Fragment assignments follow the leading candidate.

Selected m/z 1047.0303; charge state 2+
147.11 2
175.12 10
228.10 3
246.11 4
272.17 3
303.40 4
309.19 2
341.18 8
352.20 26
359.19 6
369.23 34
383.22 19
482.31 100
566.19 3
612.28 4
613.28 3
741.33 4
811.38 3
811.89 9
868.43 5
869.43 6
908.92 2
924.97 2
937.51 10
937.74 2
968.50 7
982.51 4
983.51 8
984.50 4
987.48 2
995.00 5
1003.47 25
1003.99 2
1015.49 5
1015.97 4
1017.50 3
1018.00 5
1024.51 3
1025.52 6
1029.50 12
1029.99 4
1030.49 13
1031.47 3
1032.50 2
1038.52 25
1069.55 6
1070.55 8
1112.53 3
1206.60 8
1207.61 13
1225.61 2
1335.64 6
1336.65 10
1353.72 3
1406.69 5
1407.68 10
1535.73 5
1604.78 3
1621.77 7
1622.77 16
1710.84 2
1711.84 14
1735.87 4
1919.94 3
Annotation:
y1	175.12
b3-H2O	228.10
b3	246.11
b4-H2O	341.18
b4	359.19
y3	383.22
y5	612.28
y6	741.33
y14^2	811.38
y7	869.43
y8	982.51
y18-NH3^2	995.00
b10	1024.51
prec-NH3^2	1038.52
y9	1069.55
y9 M+1	1070.55
y10	1206.60
b12-NH3	1207.61
y11	1335.64
y12	1406.69
y14	1621.77
b16	1710.84
Suggested sequence: SASLISQAEHSLKENDHAR
Probability correct: 99%
Alternative assignments: none in contention
Mods: none
Calculated monoisotopic mass: 2092.0297 Da
Mass error: +7.8 ppm
Intensity explained: 29%
Backbone bonds with an ion: 13 of 18
Taxon: Homo sapiens
Residues whose order the peaks leave open: S1-S3, S6-Q7, N15-D16, H17-A18

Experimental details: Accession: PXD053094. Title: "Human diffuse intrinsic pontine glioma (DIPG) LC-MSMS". Sample organism: Homo sapiens. Sample details: material: anti-Flag immunoprecipitate from whole-cell lysate; extract: Flag affinity pull-down, SDS-PAGE gel bands. The peptides result from digestion with trypsin. Setup: Q Exactive HF, HCD.